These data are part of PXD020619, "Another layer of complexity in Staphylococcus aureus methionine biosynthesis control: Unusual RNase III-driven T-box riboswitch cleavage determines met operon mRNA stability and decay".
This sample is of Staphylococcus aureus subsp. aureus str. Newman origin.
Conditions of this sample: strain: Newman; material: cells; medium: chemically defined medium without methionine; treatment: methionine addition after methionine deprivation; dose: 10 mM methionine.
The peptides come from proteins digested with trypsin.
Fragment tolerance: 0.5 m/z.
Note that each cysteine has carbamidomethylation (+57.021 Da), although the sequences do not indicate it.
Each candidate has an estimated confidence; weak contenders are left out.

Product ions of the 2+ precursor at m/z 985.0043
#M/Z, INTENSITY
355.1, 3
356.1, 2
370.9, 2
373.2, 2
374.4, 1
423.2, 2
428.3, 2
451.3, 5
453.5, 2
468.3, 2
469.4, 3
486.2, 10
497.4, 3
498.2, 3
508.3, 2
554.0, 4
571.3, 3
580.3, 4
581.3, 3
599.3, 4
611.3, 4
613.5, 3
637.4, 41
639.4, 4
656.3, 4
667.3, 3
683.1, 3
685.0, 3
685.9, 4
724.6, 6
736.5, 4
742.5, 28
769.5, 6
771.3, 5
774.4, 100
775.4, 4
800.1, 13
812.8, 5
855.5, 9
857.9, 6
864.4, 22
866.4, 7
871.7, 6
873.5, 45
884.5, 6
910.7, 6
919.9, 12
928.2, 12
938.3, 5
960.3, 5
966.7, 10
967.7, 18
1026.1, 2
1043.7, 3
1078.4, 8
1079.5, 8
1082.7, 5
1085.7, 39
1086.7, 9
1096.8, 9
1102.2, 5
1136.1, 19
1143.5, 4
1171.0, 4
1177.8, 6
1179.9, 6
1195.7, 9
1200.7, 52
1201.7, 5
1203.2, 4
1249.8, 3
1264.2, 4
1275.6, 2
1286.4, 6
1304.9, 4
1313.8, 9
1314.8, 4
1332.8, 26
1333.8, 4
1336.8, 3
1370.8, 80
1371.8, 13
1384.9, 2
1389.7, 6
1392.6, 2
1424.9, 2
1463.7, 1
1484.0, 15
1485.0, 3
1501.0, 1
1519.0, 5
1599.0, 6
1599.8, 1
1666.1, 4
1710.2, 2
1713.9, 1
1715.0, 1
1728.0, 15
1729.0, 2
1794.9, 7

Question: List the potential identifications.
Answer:
- IQEDIGLDVLVHGEFER (99%)

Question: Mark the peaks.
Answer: 451.3 is y3 | 580.3 is y4 | 637.4 is y5 | 774.4 is y6 | 873.5 is y7 | 1085.7 is y9 | 1200.7 is y10 | 1313.8 is y11 | 1370.8 is y12 | 685.9 is y12++ | 1484.0 is y13 | 742.5 is y13++ | 1599.0 is y14 | 800.1 is y14++ | 1728.0 is y15 | 864.4 is y15++ | 486.2 is b4 | 599.3 is b5 | 656.3 is b6 | 769.5 is b7 | 884.5 is b8 | 1096.8 is b10 | 1195.7 is b11 | 1332.8 is b12 | 1389.7 is b13 | 1519.0 is b14 | 1794.9 is b16 | 468.3 is b4-H2O | 469.4 is b4-NH3 | 639.4 is b6-NH3 | 966.7 is b9-NH3 | 1177.8 is b11-H2O | 855.5 is y7-H2O or y15-H2O++ | 775.4 is y6 isotope | 1086.7 is y9 isotope | 1201.7 is y10 isotope | 1333.8 is b12 isotope | 1485.0 is y13 isotope | 1599.8 is y14 isotope | 1729.0 is y15 isotope

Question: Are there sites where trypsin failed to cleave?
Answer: None were missed.

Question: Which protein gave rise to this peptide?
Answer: 5-methyltetrahydropteroyltriglutamate--homocysteine methyltransferase (metE, A6QE38), residues 460 to 476.

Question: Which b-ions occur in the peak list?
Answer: b4, b5, b6, b7, b8, b10, b11, b12, b13, b14 and b16.

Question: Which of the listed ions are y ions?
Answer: y3, y4, y5, y6, y7, y9, y10, y11, y12, y13, y14 and y15.